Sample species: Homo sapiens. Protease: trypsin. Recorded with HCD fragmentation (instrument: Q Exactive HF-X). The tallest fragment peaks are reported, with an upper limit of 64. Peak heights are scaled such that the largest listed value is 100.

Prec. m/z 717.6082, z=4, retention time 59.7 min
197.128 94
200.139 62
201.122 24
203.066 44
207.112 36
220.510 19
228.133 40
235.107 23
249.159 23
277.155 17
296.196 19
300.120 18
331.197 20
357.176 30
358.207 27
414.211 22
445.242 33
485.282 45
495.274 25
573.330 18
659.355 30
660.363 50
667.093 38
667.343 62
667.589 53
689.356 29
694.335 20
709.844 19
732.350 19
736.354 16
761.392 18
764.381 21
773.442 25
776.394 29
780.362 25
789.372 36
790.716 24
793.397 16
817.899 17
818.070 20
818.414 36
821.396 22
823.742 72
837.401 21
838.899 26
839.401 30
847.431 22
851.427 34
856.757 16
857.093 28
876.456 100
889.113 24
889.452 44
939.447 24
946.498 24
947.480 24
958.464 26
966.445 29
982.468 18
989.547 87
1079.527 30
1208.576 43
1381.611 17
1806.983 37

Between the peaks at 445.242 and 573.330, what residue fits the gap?
Between the peaks lies a gap of 128.088, matching lysine (K), for which the residue mass is 128.095.

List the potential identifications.
SDPVVSYRETVSEESNVLCLSKSPNK (prob. 0.99)

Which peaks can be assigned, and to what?
m/z 203.07: b2
m/z 296.20: int(PVV)
m/z 300.12: b3
m/z 358.21: y3
m/z 445.24: y4
m/z 495.27: y9++
m/z 573.33: y5
m/z 660.36: y6
m/z 667.09: y24++++
m/z 667.34: y24++++ 13C
m/z 667.59: y24++++ 13C2
m/z 773.44: y7
m/z 790.72: y21+++
m/z 817.90: y15++
m/z 823.74: y22+++
m/z 837.40: b23+++
m/z 856.76: y23+++
m/z 857.09: y23+++ 13C
m/z 876.46: y8
m/z 889.11: y24+++
m/z 889.45: y24+++ 13C
m/z 982.47: y18++
m/z 989.55: y9